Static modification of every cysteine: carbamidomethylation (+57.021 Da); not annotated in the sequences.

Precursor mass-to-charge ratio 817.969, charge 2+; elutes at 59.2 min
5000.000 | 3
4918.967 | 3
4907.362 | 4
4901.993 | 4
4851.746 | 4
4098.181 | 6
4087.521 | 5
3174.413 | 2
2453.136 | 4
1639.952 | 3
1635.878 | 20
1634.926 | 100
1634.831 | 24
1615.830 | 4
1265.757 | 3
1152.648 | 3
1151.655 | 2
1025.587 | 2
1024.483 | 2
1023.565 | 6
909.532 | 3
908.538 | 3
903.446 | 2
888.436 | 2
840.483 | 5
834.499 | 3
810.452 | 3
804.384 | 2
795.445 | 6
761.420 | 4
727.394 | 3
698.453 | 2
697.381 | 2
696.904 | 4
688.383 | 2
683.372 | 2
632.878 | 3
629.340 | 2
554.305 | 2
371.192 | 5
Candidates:
- IEQIKDILQEIHR (99%)
PTMs: none | Molecular formula: C72H123N21O22 | Monoisotopic mass: 1633.9152 Da | Share of listed intensity explained: 56% | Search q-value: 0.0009 | Neutral mass: 1633.923 Da
Fragment ions: 371.19 (b3), 554.31 (y4), 632.88 (y10²⁺), 688.38 (y11-NH3²⁺), 696.90 (y11²⁺), 727.39 (b6), 761.42 (y12²⁺), 795.45 (y6), 840.48 (b7), 908.54 (y7), 1023.57 (y8), 1151.66 (y9), 1152.65 (y9 13C), 1634.93 (p)

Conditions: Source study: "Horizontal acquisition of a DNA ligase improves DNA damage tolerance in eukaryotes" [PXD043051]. The sample was taken from Adineta vaga. Conditions of this sample: material: whole animal soluble protein extract. Digestion enzyme: trypsin. For these measurements the instrument was timsTOF Pro.